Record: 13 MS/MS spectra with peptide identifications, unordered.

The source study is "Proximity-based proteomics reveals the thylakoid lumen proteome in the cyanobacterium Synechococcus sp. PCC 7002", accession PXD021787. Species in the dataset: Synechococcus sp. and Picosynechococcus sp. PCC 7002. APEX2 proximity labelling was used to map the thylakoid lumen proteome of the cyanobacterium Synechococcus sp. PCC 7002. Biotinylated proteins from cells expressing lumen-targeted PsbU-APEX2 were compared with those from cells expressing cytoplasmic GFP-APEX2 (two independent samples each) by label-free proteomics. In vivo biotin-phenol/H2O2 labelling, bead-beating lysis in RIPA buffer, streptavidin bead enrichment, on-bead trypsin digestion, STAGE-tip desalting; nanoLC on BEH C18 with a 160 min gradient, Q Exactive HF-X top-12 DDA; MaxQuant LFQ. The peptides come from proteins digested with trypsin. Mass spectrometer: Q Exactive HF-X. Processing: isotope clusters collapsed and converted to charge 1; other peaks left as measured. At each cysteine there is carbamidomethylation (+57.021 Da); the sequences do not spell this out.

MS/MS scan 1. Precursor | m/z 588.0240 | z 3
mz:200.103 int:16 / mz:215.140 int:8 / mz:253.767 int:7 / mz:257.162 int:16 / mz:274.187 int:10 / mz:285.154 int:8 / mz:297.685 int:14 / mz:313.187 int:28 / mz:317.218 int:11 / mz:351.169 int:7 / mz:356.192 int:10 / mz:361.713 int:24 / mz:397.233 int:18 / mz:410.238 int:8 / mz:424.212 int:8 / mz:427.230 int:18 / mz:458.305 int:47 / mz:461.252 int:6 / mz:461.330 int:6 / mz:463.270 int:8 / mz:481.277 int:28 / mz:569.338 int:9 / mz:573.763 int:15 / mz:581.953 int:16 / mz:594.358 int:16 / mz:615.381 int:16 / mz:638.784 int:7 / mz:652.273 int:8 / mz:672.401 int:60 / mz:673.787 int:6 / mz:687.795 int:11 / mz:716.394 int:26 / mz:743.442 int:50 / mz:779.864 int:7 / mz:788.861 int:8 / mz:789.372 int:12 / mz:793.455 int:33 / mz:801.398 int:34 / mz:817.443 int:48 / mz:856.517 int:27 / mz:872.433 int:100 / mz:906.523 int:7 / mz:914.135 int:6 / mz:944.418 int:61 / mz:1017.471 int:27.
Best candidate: QAIPALQALLAGGVAAAVK - 98%
Identified fragments: 200.103 [b2], 285.154 [int AGGV], 313.187 [b3], 317.218 [y3], 410.238 [b4], 463.270 [b5-H2O], 481.277 [b5], 594.358 [b6], 615.381 [y7], 672.401 [y8], 743.442 [y9], 793.455 [b8], 856.517 [y10]

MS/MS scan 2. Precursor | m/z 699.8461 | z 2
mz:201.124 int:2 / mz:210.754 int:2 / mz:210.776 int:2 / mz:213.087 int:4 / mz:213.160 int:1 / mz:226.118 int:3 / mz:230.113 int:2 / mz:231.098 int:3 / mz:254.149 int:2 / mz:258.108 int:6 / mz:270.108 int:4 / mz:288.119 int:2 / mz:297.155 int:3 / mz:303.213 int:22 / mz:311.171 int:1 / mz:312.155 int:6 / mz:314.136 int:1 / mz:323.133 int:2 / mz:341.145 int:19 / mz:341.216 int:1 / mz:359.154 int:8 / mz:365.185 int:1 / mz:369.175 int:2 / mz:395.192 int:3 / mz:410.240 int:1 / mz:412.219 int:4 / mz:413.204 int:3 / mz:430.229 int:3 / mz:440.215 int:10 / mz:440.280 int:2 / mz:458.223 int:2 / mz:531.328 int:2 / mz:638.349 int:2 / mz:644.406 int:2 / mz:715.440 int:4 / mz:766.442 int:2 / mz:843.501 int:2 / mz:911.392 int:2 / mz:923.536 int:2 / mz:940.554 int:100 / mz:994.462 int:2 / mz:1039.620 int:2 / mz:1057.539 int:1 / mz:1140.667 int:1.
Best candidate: LVQFM(ox)TGM(ox)GNIR - 90%
Identified fragments: 213.160 [b2], 341.216 [b3], 911.392 [y8]

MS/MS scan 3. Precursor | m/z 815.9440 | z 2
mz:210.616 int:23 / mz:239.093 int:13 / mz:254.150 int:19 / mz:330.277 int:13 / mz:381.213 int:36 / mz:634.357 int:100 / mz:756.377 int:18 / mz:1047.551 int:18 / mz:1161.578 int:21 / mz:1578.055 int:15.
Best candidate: KIEVNGDLQPGVYAK - 90%
Identified fragments: 254.150 [int PGV], 381.213 [y3], 634.357 [y6], 756.377 [b7], 1047.551 [y10], 1161.578 [y11]

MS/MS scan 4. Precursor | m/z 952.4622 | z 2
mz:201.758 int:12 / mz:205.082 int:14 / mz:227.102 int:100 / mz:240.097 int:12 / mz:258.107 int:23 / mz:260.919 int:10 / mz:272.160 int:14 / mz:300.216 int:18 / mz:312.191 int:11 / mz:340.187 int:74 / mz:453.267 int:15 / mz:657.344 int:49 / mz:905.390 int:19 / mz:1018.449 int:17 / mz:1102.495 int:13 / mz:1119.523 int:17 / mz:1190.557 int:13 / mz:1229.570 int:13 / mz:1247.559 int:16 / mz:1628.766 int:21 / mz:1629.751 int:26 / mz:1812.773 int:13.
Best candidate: AIIEM(ox)SDELTQPEIIGE - 90%
Identified fragments: 205.082 [y2], 340.187 [int PEI], 453.267 [int PEII], 657.344 [y6], 905.390 [b8], 1119.523 [b10], 1229.570 [b11-H2O]

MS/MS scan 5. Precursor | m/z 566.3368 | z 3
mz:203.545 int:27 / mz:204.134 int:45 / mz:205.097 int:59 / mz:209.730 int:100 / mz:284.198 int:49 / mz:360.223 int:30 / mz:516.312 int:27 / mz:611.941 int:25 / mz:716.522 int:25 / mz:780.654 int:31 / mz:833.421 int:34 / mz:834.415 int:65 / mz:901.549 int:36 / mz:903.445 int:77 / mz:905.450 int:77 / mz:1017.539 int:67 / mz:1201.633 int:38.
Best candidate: AIVVIGNETGKVGVGVGK - 90%
Identified fragments: 204.134 [y2], 284.198 [b3], 360.223 [y4], 516.312 [y6], 901.549 [y10], 1201.633 [y13]

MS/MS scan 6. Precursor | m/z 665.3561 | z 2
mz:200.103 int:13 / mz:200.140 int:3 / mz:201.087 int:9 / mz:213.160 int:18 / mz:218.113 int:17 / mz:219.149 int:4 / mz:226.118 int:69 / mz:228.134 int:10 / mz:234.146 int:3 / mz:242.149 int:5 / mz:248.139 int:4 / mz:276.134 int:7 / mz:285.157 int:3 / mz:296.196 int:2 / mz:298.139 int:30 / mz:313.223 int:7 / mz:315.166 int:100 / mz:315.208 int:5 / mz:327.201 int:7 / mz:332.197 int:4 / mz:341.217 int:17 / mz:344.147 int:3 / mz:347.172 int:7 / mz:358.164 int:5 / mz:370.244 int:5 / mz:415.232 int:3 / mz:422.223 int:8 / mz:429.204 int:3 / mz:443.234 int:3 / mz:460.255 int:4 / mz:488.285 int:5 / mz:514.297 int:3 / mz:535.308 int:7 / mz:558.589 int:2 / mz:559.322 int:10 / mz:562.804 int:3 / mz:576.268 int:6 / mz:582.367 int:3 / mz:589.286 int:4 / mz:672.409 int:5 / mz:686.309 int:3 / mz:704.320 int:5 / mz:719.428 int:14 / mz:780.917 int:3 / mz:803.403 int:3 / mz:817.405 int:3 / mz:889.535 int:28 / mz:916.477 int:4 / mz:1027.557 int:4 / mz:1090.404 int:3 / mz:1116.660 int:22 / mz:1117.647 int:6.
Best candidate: LVQFALEDVPQA - 99%
Identified fragments: 200.103 [y2-H2O], 200.140 [int VQ-CO], 201.087 [y2-NH3], 213.160 [b2], 218.113 [y2], 226.118 [int PQ], 228.134 [int VQ], 248.139 [int QF-CO], 276.134 [int QF], 298.139 [y3-NH3], 313.223 [a3], 315.166 [y3], 332.197 [int FAL], 341.217 [b3], 344.147 [int EDV], 347.172 [int QFA], 460.255 [int QFAL], 488.285 [b4], 559.322 [b5], 672.409 [b6], 916.477 [b8]

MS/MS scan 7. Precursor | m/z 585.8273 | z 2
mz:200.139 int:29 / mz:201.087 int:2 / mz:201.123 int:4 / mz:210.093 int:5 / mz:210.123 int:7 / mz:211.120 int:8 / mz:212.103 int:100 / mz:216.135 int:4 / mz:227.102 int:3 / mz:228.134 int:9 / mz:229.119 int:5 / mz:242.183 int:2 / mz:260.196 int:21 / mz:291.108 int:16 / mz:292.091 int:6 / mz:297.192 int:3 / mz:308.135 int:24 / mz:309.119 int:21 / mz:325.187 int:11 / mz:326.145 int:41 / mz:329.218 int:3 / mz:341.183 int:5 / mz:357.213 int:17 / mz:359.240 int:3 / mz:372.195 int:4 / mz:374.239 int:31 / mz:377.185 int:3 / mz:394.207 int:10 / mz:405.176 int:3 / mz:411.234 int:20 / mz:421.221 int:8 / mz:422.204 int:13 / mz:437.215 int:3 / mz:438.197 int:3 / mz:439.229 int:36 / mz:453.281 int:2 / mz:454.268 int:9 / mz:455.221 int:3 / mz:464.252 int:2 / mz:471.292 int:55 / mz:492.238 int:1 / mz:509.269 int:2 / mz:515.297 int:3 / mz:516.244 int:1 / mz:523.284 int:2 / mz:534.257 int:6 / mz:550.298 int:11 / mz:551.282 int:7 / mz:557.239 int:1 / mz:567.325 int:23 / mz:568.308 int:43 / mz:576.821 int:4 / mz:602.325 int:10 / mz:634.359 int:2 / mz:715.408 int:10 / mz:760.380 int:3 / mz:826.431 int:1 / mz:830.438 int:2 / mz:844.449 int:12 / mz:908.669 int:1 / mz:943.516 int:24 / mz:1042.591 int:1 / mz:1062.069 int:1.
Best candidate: QVVEINEALR - 99%
Identified fragments: 200.139 [a2], 210.123 [b2-H2O], 228.134 [b2], 359.240 [y3], 576.821 [precursor-H2O^2], 602.325 [y5], 715.408 [y6], 844.449 [y7], 943.516 [y8], 1042.591 [y9]

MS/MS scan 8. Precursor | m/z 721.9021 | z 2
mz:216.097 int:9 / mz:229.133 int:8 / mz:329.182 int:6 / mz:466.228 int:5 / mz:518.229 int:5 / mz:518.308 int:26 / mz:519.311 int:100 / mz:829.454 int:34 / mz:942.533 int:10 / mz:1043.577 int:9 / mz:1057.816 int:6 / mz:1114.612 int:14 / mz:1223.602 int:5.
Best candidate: QSIATIGENIQIR - 90%
Identified fragments: 216.097 [b2], 329.182 [b3], 829.454 [y7], 942.533 [y8], 1043.577 [y9], 1114.612 [y10]

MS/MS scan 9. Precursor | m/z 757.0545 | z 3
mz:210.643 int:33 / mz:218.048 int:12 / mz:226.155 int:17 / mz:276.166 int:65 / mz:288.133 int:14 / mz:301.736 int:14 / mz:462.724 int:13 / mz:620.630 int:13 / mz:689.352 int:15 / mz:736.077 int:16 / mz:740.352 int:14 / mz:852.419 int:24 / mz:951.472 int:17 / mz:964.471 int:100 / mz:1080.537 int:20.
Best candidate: (pyro)-QIPIEERDPKEVYQIGDTR - 90%
Identified fragments: 226.155 [int PK], 276.166 [y2], 689.352 [y6], 740.352 [int PIEERD], 852.419 [y7], 951.472 [y8], 964.471 [b8], 1080.537 [y9]

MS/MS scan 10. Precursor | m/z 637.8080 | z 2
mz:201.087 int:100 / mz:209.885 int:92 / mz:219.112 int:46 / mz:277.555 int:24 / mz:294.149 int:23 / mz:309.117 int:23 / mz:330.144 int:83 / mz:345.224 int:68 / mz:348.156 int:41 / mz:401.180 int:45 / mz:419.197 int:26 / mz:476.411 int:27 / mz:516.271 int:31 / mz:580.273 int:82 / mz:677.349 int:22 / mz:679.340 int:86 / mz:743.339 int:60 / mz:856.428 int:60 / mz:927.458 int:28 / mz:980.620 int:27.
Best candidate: EAFALYGSAAM(ox)K - 99%
Identified fragments: 201.087 [b2], 219.112 [int AF], 294.149 [y2], 330.144 [b3-H2O], 348.156 [b3], 401.180 [b4-H2O], 419.197 [b4], 580.273 [y6], 679.340 [y7-CH4SO], 743.339 [y7], 856.428 [y8], 927.458 [y9]

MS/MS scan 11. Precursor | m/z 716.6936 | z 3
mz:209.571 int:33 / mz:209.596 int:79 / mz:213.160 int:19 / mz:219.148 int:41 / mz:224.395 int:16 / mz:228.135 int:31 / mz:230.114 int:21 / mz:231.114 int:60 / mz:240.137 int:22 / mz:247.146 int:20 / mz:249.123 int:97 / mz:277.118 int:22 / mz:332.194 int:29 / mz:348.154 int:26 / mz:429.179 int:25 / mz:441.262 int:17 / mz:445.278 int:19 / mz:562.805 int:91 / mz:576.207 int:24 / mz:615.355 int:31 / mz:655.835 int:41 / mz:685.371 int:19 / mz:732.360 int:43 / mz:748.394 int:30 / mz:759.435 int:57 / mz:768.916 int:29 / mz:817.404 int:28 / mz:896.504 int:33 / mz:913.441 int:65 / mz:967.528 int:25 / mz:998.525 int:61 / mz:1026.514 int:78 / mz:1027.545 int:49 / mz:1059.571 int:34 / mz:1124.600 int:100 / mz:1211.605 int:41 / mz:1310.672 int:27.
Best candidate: EFSTM(ox)LLVDEAHGTGVLGQK - 90%
Identified fragments: 249.123 [a2], 277.118 [b2], 332.194 [y3], 445.278 [y4], 655.835 [y13^2], 759.435 [y8], 768.916 [y15^2], 896.504 [y9], 967.528 [y10], 1211.605 [y12], 1310.672 [y13]

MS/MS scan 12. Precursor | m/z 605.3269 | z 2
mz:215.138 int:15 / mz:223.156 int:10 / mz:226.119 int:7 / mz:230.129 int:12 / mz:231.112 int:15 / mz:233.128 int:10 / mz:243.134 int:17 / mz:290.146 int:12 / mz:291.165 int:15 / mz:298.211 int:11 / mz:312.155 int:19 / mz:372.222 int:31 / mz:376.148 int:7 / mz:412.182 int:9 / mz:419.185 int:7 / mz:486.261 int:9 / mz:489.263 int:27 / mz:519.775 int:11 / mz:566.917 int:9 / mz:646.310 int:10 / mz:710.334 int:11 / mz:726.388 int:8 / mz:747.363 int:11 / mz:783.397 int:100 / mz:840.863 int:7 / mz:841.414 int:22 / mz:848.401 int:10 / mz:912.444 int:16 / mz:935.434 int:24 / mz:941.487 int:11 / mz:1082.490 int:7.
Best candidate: LAIEPAENPQK - 90%
Identified fragments: 298.211 [b3], 372.222 [y3], 412.182 [int PAEN], 486.261 [y4], 783.397 [y7], 912.444 [y8]

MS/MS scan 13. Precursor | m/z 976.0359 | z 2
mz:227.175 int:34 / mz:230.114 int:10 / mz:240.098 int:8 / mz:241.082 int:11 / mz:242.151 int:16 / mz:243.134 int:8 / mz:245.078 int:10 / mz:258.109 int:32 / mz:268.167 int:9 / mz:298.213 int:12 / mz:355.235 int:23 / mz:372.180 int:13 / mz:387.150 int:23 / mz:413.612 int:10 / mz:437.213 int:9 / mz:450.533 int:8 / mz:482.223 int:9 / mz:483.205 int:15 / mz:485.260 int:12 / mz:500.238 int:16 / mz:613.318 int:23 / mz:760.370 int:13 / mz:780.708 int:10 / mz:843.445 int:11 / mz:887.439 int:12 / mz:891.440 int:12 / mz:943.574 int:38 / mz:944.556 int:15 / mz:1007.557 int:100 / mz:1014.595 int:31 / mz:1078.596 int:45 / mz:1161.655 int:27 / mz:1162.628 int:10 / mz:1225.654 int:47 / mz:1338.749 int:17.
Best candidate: ILQEELFAPVAM(ox)VFTVK - 90%
Identified fragments: 227.175 [b2], 230.114 [int QE-CO], 240.098 [int QE-H2O], 242.151 [int LQ], 243.134 [int EL], 258.109 [int QE], 268.167 [int APV], 355.235 [b3], 387.150 [int QEE], 500.238 [int LQEE], 613.318 [b5], 1007.557 [y9], 1014.595 [y10-CH4SO], 1078.596 [y10], 1225.654 [y11], 1338.749 [y12]